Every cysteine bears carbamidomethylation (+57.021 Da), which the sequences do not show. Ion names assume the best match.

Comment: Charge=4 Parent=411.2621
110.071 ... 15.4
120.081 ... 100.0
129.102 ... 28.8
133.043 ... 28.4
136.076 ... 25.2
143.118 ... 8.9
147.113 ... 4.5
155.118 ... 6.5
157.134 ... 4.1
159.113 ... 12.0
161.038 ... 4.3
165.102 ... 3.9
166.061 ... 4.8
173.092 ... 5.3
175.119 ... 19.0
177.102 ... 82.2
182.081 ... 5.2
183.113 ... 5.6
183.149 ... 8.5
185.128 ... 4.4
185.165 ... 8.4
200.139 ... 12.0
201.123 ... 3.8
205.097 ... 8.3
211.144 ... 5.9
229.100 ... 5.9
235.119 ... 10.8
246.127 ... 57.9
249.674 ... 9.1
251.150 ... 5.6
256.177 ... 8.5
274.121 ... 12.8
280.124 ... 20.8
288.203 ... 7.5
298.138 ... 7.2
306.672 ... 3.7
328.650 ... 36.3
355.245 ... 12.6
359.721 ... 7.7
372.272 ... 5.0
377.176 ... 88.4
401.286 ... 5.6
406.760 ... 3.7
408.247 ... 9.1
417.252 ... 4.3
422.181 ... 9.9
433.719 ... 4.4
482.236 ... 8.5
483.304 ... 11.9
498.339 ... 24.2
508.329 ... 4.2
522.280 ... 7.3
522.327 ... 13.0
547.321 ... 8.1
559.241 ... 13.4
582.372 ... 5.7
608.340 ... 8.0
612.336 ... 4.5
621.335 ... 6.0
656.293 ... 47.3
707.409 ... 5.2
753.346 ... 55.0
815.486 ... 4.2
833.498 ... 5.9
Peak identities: 175.119 (y1), 288.203 (y2), 401.286 (y3), 498.339 (y4), 249.674 (y4 2+), 833.498 (y7), 417.252 (y7 2+), 256.177 (b2), 355.245 (b3), 483.304 (b4), 582.372 (b5), 522.327 (b9 2+), 359.721 (y6-H2O 2+), 815.486 (y7-H2O), 408.247 (y7-H2O 2+), 120.081 (b2-NH3 2+), 406.760 (precursor-H2O 4+), 110.071 (imm(H))
Peptide candidates: {"RVVQVVKPHTPLIR": "99%"}
Modified residues: none
Molecular formula: C75H132N24O17
Monoisotopic mass: 1641.0202 Da
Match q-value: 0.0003
Residues the ladder does not order: R1-V2, V6-K7, P8-H9

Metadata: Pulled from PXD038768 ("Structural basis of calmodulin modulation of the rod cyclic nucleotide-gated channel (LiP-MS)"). Derived from Bos taurus. Digest: trypsin. Acquisition details: instrument Orbitrap Exploris 480, fragmentation HCD.